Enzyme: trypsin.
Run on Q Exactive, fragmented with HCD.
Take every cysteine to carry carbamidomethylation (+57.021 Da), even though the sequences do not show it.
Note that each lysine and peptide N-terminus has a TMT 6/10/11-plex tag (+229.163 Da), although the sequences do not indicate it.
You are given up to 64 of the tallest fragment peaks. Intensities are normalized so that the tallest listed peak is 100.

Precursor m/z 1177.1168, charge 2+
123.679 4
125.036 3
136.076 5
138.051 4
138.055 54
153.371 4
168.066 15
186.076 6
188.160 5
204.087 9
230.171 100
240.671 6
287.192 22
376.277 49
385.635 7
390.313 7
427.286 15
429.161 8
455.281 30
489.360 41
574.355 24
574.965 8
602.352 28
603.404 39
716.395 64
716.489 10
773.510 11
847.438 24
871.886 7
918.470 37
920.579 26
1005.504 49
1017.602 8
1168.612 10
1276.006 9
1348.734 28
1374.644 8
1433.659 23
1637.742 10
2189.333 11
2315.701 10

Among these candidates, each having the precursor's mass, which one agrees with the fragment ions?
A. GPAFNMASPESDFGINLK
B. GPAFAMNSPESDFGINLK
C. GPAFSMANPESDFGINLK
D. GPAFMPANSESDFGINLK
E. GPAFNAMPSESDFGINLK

A
Match counts for b and y ions: 16 for A, 14 for B, 13 for C, 11 for D and 13 for E.

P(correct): 99%
Fragment ions: 230.17 whole tag; 287.19 b1; 376.28 y1; 427.29 a3; 429.16 internal PESD; 455.28 b3; 489.36 y2; 574.36 a4; 602.35 b4; 603.40 y3; 716.40 b5; 716.49 y4; 773.51 y5; 847.44 b6; 918.47 b7; 920.58 y6; 1005.50 b8; 1017.60 y7-18; 1168.61 p-17^2; 1348.73 y10; 1433.66 b12; 1637.74 b14